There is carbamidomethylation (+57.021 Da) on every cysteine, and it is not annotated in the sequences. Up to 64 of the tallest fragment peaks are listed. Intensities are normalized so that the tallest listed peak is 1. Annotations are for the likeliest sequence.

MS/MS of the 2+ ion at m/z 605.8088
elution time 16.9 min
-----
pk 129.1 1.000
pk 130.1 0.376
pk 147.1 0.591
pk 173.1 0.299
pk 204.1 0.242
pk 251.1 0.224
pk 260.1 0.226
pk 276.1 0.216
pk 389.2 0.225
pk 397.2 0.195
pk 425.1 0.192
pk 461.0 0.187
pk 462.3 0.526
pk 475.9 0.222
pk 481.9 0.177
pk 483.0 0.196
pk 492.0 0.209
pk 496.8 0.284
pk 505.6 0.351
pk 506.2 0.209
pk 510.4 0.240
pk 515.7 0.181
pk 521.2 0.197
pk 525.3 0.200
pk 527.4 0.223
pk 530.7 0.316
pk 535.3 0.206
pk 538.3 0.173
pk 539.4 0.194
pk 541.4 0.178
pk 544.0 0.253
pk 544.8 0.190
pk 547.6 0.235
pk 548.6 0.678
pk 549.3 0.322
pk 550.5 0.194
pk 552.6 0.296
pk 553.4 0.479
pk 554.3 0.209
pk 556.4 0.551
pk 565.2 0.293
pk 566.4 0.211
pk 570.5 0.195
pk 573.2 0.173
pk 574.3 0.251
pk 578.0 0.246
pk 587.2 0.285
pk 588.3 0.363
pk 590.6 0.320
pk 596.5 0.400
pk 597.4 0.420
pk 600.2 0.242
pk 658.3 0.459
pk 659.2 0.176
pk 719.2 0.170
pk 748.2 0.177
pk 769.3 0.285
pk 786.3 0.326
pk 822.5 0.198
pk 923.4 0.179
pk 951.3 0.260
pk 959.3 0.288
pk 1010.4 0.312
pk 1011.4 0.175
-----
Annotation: 147.1 y1, 389.2 y3, 658.3 y6, 786.3 y7, 923.4 y8, 462.3 y8^2, 1010.4 y9, 505.6 y9^2, 556.4 y10^2, 425.1 b4, 553.4 b5, 822.5 b8, 951.3 b9, 129.1 y1-18, 769.3 y7-17, 535.3 b5-18, 173.1 a2, 397.2 a4, 260.1 y2 or a3, 596.5 p-18^2, 554.3 b5+i, 659.2 y6+i, 1011.4 y9+i
Candidates, best first:
#1 VTSHQGPDELK (confidence 99%)
Mass error: +3.4 ppm; Backbone bonds with an ion: 8 of 10; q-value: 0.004; Species: Exaiptasia diaphana; Measured neutral mass: 1209.603 Da; Order not fixed by the main ion series: G6-D8

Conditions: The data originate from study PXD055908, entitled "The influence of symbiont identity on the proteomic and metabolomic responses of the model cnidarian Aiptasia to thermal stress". Taxonomy: Exaiptasia diaphana. Experimental condition: material: host tissue fraction (symbionts removed). Enzyme: trypsin. Spectra were acquired by HCD fragmentation; the instrument was Orbitrap Fusion Lumos. Low-resolution MS/MS; allow 0.5 m/z on fragment masses.